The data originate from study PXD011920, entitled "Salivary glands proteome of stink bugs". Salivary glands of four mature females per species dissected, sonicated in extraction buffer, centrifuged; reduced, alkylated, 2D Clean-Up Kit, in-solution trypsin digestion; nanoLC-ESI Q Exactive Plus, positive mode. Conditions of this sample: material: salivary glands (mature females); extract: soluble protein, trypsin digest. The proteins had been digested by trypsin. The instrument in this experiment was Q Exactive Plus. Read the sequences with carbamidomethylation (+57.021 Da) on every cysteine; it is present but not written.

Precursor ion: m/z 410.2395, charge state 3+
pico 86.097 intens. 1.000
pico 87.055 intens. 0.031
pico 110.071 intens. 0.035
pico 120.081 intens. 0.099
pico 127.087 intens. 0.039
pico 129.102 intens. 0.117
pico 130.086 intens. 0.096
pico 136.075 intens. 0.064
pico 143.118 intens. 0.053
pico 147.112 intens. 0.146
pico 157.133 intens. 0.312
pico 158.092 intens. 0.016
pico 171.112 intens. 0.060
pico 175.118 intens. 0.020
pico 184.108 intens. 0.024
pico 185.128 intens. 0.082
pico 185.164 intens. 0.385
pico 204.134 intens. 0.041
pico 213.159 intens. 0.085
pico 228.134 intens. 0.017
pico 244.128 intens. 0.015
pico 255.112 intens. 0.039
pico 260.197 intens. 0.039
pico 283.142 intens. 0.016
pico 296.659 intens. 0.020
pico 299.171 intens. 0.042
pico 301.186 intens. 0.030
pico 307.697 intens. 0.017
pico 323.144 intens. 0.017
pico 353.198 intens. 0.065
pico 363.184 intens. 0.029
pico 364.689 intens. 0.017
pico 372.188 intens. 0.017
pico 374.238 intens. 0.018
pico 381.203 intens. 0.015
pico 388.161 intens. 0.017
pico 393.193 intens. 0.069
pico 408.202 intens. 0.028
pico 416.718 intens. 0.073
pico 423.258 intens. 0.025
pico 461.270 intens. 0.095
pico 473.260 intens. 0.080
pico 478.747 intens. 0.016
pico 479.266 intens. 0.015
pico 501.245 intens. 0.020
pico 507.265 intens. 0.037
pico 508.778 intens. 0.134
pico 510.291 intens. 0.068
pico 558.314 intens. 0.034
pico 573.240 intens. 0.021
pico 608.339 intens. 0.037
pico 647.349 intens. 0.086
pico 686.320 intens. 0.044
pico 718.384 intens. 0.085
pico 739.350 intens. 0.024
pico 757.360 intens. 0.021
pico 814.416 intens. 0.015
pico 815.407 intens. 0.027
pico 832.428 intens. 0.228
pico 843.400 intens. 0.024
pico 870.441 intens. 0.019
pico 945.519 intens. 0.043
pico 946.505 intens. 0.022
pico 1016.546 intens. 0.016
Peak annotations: {"147.112": "y1", "260.197": "y2", "423.258": "y3", "510.291": "y4", "647.349": "y5", "718.384": "y6", "832.428": "y7", "416.718": "y7^2", "945.519": "y8", "473.260": "y8^2", "1016.546": "y9", "508.778": "y9^2", "558.314": "y10^2", "213.159": "b2", "129.102": "y1-H2O", "130.086": "y1-NH3", "814.416": "y7-H2O", "815.407": "y7-NH3", "408.202": "y7-NH3^2", "185.164": "a2", "143.118": "VA-CO internal", "157.133": "AI-CO internal", "171.112": "VA internal", "185.128": "AI internal", "228.134": "IN internal", "299.171": "AIN internal", "323.144": "NAH internal", "388.161": "HSY internal", "501.245": "HSYL internal", "86.097": "immonium L/I", "87.055": "immonium N", "110.071": "immonium H", "136.075": "immonium Y"}
Peptide candidates: {"IVAINAHSYLK": "firm"}
PTMs: none
Molecular formula: C57H93N15O15
Calculated monoisotopic mass: 1227.6976 Da
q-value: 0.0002
Neutral mass: 1227.697 Da
Residues whose order the peaks leave open: none